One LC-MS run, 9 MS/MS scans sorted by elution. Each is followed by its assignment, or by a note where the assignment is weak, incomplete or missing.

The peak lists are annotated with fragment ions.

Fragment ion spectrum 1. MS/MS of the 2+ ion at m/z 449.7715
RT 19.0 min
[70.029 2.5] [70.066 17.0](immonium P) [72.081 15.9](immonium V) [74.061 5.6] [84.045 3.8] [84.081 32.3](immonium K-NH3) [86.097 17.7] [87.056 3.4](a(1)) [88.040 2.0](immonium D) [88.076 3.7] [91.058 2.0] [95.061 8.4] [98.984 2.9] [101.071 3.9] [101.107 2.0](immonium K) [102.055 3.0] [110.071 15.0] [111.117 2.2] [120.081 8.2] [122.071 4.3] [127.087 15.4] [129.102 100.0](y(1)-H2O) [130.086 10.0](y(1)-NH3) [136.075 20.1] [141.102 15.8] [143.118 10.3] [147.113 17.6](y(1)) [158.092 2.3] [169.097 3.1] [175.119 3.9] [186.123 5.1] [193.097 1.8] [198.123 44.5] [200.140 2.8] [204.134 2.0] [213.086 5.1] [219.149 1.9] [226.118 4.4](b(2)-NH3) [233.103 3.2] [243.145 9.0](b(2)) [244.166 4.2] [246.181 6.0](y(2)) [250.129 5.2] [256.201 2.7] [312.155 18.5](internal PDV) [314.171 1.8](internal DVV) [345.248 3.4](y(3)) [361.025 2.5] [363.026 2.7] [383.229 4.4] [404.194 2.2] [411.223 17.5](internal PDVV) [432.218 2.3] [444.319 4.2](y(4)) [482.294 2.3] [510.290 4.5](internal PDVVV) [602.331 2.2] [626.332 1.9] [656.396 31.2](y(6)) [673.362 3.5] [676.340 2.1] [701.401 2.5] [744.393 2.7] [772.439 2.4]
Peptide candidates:
#1 (+57.02)-GKPDVVVK	0.70
#2 anything else	0.30

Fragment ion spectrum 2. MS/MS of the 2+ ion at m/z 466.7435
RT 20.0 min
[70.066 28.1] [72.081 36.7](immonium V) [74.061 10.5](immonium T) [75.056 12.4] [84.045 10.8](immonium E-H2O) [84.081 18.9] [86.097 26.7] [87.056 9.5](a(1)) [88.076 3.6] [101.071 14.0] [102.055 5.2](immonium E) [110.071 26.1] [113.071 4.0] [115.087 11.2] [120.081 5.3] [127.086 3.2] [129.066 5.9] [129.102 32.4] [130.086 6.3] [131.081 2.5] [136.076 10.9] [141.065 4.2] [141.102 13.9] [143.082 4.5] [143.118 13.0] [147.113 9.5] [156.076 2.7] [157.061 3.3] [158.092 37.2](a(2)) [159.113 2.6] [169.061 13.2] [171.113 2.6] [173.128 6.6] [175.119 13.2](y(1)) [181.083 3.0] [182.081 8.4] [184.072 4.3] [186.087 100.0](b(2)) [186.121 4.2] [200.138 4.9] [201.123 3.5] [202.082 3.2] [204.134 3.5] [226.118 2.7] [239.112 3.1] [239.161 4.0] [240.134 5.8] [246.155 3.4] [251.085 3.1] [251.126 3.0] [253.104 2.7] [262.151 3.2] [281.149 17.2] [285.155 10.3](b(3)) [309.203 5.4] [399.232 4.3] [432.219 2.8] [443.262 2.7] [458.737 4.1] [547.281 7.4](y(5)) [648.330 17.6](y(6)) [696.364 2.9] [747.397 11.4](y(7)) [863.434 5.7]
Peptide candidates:
#1 (+57.02)-GAVTGSVER	0.40
#2 anything else	0.60

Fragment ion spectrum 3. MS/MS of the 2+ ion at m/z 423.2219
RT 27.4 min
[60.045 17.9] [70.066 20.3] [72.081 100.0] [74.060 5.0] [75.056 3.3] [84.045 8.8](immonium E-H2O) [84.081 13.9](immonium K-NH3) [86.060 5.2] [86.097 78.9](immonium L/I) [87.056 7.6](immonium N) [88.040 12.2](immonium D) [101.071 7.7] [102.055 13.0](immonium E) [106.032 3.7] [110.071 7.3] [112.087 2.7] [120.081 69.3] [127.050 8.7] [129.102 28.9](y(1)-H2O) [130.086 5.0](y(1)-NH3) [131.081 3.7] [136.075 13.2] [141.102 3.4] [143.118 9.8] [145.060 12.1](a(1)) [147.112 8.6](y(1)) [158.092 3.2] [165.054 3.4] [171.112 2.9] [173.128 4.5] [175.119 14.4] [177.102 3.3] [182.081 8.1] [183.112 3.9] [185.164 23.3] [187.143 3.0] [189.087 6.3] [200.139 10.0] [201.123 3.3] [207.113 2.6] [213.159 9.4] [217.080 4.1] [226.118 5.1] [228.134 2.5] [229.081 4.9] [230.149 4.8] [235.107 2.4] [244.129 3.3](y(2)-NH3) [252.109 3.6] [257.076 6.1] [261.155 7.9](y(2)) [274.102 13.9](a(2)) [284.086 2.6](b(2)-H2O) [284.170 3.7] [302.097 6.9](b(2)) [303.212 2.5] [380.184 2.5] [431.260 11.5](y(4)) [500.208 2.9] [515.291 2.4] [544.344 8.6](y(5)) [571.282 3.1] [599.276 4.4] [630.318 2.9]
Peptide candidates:
#1 (+57.02)-DELGLNK	0.35
#2 anything else	0.65

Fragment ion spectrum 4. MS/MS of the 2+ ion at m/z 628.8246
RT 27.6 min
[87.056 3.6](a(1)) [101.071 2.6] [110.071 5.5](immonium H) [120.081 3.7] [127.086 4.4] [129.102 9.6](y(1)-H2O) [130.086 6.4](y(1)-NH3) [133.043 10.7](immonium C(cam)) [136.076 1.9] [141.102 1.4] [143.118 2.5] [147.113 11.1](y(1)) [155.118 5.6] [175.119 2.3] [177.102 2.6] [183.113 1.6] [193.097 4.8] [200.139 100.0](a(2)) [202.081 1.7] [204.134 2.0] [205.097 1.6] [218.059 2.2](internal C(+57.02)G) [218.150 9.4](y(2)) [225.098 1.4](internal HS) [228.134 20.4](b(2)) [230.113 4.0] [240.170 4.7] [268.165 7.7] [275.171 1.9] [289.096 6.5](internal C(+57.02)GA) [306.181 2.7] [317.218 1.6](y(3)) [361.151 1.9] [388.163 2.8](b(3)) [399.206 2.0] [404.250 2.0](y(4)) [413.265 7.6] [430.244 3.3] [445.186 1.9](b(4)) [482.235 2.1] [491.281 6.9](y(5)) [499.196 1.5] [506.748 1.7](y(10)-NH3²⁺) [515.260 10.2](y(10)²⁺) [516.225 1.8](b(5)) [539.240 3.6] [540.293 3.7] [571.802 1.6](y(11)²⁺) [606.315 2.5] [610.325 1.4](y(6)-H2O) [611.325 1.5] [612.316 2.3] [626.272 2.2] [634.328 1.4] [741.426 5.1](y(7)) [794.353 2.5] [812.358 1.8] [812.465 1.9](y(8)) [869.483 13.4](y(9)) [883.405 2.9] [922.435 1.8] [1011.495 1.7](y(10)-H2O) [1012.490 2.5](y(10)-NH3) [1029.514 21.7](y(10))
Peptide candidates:
#1 (+57.02)-GLC(+57.02)GAIHSSVAK	0.85
#2 anything else	0.15

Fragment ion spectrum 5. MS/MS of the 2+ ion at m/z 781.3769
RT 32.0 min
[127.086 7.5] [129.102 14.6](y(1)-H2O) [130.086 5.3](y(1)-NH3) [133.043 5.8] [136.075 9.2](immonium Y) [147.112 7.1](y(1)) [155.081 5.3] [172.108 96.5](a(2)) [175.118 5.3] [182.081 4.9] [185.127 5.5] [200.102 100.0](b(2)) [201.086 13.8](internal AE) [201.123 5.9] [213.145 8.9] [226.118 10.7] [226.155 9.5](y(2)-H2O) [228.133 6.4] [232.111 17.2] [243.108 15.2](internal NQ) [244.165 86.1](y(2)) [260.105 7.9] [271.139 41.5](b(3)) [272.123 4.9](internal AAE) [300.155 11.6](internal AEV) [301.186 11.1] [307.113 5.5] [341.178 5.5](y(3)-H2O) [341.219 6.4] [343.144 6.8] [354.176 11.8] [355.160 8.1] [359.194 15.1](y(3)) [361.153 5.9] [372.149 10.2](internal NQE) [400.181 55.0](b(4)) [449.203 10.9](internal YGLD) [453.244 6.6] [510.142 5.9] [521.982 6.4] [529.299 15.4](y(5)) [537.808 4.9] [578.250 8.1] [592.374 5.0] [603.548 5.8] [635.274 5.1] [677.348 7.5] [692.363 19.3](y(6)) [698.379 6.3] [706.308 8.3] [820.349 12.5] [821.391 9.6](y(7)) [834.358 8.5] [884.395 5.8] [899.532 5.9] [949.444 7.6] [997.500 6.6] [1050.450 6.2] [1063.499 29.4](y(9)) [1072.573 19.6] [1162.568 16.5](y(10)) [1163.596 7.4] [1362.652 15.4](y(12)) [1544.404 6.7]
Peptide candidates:
#1 (+57.02)-AAAEVNQEYGLDPK	0.70
#2 anything else	0.30

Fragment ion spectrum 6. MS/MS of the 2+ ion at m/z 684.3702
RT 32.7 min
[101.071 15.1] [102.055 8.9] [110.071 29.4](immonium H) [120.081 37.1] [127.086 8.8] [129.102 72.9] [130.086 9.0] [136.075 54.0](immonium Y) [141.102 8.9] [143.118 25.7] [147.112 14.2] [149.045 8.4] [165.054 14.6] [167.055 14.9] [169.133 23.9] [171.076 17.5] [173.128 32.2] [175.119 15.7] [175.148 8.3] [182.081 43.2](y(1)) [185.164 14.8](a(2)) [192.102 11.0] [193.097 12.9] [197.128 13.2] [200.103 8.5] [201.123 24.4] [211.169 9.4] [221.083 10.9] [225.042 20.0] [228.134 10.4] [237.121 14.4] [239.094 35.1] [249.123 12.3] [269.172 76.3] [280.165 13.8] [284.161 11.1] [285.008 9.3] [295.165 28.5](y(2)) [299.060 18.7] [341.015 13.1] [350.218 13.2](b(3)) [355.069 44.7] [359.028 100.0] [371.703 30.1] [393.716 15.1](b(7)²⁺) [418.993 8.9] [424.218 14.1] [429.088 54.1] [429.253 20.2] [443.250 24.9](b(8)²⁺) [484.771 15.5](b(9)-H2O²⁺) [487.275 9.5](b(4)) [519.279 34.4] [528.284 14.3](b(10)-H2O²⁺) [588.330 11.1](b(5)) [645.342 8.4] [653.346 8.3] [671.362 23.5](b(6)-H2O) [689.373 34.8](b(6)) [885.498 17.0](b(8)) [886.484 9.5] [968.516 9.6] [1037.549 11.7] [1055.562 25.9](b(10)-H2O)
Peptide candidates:
#1 VIHHTTPVTSLY	0.99

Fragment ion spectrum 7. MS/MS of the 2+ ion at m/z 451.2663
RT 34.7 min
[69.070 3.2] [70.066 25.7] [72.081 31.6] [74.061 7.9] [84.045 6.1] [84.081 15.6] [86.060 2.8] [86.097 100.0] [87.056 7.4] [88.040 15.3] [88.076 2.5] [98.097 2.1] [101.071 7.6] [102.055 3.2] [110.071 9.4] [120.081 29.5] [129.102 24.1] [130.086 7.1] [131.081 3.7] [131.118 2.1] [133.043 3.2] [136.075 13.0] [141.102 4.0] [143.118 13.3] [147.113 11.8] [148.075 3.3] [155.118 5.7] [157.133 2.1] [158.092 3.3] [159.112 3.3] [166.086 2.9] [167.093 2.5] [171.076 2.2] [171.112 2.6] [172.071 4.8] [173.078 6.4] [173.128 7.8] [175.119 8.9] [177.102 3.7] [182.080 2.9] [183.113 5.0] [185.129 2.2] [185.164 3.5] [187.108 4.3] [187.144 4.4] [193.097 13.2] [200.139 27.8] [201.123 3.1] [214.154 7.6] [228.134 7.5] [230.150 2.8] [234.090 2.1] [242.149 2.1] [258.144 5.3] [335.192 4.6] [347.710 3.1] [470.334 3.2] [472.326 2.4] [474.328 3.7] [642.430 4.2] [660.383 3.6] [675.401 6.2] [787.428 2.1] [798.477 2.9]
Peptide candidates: not identified

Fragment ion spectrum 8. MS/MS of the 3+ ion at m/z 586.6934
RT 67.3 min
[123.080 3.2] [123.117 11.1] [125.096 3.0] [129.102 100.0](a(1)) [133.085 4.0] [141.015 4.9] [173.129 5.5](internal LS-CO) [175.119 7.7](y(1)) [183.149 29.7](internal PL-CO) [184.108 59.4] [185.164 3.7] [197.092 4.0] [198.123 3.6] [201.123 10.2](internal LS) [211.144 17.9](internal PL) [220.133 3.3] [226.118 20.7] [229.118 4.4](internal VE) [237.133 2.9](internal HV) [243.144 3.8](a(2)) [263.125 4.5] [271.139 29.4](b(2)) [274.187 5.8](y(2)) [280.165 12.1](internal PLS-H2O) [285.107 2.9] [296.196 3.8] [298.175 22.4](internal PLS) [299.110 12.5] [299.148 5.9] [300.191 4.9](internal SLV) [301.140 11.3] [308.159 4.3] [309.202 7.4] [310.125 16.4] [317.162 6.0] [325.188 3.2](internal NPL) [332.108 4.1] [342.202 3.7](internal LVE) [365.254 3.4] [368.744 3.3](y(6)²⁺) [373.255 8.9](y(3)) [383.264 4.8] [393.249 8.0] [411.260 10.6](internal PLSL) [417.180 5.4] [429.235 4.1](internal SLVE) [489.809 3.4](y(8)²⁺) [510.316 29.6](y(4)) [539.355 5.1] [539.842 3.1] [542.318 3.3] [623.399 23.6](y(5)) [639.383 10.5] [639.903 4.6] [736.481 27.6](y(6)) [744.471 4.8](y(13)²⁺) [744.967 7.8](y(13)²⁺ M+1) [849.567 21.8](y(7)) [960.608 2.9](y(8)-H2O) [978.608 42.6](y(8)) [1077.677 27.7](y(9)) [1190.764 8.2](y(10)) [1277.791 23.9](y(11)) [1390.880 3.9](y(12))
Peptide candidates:
#1 (+57.02)-VNPLSLVEIILHVVR	0.70
#2 anything else	0.30

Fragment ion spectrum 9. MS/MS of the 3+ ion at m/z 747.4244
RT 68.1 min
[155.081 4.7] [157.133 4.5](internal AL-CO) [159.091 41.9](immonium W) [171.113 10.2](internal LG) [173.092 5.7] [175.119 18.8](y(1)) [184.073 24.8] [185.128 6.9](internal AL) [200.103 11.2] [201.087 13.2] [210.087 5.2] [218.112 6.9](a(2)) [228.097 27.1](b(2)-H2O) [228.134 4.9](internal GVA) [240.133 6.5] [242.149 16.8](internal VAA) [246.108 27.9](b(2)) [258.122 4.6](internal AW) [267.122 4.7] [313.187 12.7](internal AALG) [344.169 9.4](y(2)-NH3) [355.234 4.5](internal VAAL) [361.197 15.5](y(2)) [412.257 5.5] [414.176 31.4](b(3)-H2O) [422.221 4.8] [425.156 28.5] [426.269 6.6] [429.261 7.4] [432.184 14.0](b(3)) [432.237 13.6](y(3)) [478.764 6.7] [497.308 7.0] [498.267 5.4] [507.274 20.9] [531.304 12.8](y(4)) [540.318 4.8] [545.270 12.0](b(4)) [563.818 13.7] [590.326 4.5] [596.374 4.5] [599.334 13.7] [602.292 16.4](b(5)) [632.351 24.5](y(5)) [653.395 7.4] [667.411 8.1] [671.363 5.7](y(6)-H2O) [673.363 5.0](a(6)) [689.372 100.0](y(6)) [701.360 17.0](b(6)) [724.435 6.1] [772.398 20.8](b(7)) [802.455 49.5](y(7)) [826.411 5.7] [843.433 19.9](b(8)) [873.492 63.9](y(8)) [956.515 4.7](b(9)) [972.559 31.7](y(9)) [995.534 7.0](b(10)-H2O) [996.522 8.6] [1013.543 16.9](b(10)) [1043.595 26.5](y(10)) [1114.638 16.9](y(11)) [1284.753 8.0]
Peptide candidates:
#1 (+57.02)-STWLGVAALGLAAVALGTVAWR	0.65
#2 anything else	0.35

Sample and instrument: Proteins were digested with trypsin. Spectra were acquired by HCD fragmentation.